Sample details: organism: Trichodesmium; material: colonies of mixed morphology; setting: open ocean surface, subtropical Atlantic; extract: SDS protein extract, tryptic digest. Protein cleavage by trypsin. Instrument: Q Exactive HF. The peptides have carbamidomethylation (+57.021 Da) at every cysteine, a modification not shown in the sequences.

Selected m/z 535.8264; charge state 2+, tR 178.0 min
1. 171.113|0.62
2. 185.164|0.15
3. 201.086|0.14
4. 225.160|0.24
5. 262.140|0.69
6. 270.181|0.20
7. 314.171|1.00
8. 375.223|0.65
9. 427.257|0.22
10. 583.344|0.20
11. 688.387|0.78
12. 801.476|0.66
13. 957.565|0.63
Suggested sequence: IGVIEALLDK [80%]; alternatively IGVLEALIDK [15%]
Annotated peaks under the best match: {"b2": 171.11, "int EA": 201.09, "y2": 262.14, "b3": 270.18, "int IEA": 314.17, "y3": 375.22, "int IEAL": 427.26, "b6": 583.34, "y6": 688.39, "y7": 801.48, "y9": 957.57}